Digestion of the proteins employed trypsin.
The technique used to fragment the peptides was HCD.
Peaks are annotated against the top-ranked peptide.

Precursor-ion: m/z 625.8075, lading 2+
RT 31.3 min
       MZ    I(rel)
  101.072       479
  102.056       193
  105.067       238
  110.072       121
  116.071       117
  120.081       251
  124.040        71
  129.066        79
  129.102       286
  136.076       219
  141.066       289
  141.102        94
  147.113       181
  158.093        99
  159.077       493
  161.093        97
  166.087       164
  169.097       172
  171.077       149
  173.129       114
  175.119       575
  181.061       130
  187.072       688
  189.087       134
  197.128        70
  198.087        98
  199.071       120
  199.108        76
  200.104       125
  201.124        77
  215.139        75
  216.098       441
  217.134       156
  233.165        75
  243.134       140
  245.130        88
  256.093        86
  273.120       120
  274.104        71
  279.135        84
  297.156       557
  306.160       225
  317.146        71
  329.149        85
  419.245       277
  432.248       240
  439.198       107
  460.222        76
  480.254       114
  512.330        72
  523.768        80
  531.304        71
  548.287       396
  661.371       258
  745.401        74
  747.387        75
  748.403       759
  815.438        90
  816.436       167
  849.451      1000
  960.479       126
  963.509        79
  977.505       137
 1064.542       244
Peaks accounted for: y1 +R (175.119); y2 +M (306.160); y3 +I (419.245); y4 +E (548.287); y5 +L (661.371); y6 +S (748.403); y7 +T (849.451); y8 +Q (977.505); y9 +S (1064.542); b2 +GE (187.072); b3 +S (274.104); y1-NH3 (158.093); y8-NH3 (960.479); y8-H2O++ (480.254); y9-H2O++ (523.768); b3-H2O (256.093); a2 (159.077); int. TS-CO (161.093); int. TS-H2O (171.077); int. SL-CO (173.129); int. TS (189.087); int. SQ-H2O (198.087); int. SL (201.124); int. LE-CO (215.139); int. SQ (216.098); int. LE (243.134); int. SQT (317.146); Imm-Q (101.072); Imm-E (102.056)
Candidate: GESQTSLEIMR
ID confidence: 99%
Modified residues: none | Precursor error: +2.6 ppm | Intensity explained: 61% | Bonds covered: 9 of 10 | Observed mass: 1249.600 Da